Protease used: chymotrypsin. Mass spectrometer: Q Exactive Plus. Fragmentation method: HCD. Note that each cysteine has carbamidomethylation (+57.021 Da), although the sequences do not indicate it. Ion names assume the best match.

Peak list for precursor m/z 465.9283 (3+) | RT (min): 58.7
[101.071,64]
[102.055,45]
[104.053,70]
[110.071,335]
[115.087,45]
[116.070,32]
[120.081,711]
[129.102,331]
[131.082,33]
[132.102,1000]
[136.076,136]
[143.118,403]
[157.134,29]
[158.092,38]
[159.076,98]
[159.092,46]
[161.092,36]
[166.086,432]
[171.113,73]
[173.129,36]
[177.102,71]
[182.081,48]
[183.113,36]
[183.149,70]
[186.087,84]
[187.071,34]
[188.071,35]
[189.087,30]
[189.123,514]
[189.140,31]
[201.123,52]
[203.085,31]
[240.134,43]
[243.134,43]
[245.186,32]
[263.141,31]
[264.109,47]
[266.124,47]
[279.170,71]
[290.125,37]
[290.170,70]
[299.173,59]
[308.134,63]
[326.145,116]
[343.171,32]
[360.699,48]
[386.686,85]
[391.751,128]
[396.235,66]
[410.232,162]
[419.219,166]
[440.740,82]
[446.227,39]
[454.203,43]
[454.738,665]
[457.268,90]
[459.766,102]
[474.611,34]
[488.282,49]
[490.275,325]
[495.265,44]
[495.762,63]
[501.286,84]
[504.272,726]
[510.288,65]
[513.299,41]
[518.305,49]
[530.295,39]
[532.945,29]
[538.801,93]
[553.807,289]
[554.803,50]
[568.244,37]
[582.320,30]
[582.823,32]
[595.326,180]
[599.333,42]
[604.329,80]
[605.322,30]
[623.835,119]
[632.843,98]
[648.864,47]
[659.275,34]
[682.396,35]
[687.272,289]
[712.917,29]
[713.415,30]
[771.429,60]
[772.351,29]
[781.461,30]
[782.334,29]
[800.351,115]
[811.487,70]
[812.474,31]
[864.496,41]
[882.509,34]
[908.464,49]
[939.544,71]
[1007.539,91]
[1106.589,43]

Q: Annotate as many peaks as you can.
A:
m/z 132.102: y1
m/z 504.272: b9^2
m/z 454.738: b8^2
m/z 189.123: y2
m/z 110.071: imm(H)
m/z 553.807: b10^2
m/z 595.326: b11-H2O^2
m/z 419.219: b7^2
m/z 623.835: b12-H2O^2
m/z 326.145: b3
m/z 159.076: TG internal
m/z 632.843: b12^2
m/z 1007.539: b9
m/z 604.329: b11^2
m/z 171.113: y2-H2O
m/z 290.170: y3
m/z 101.071: imm(Q)
m/z 495.762: b9-NH3^2
m/z 308.134: b3-H2O
m/z 201.123: VT internal
m/z 908.464: b8
m/z 266.124: HQ internal
m/z 495.265: b9-H2O^2
m/z 454.203: b4
m/z 446.227: b8-NH3^2
m/z 568.244: b5
m/z 173.129: VT-CO internal
m/z 183.113: VT-H2O internal
m/z 161.092: a2
m/z 131.082: TG-CO internal
m/z 189.087: b2

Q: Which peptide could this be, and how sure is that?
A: {"STHQNIRAVVTGL": "99%"}

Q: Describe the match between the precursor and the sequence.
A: theoretical_mz=465.9283; error=0.0 ppm.

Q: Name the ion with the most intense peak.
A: m/z 132.102: y1, the last residue (L), charge 1+.

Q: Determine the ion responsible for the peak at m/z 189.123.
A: You are looking at y2 at m/z 189.123, which corresponds to the last 2 residues (GL), charge 1+.